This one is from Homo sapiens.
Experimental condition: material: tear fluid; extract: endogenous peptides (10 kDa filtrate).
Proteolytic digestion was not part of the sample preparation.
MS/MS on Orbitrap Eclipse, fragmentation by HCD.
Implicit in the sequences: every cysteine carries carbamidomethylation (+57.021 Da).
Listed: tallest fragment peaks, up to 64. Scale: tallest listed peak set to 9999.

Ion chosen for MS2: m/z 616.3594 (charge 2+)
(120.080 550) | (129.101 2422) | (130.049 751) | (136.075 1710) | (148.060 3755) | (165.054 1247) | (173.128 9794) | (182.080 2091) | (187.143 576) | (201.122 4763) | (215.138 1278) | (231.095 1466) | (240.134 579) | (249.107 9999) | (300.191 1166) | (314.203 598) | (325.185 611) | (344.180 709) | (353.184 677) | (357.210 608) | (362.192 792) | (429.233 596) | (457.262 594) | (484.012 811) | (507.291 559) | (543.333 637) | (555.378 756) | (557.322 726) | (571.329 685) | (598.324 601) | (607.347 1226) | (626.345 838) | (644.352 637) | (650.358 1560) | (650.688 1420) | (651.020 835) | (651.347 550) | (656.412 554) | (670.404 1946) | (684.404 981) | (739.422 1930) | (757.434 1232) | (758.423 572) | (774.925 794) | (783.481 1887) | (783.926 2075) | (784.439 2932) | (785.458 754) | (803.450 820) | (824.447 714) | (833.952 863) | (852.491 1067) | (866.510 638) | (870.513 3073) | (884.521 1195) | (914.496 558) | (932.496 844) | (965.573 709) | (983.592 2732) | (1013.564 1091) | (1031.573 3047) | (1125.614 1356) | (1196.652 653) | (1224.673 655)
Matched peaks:
130.049 → y(1)-H2O
148.060 → y(1)
173.128 → a(2)
187.143 → internal-LT-CO
201.122 → b(2)
215.138 → internal-LT
231.095 → y(2)-H2O
249.107 → y(2)
300.191 → b(3)
314.203 → internal-SIL
344.180 → y(3)-H2O
357.210 → internal-VEK
362.192 → y(3)
429.233 → b(4)
457.262 → y(4)-H2O
507.291 → y(9)-H2O++
557.322 → b(5)
607.347 → parent-H2O++
626.345 → b(6)-H2O
644.352 → b(6)
739.422 → b(7)-H2O
757.434 → b(7)
785.458 → y(7)-H2O
870.513 → b(8)
914.496 → y(8)-H2O
983.592 → b(9)
1013.564 → y(9)-H2O
1031.573 → y(9)
Rank 1: SIVEKSILLTE 99%
Modified residues: none
Calculated monoisotopic mass: 1230.7071 Da
Precursor error: -2.3 ppm
Backbone bonds with an ion: 9 of 10
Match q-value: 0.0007
Protein: Extracellular glycoprotein lacritin (LACRT, Q9GZZ8)
Precursor neutral mass: 1230.704 Da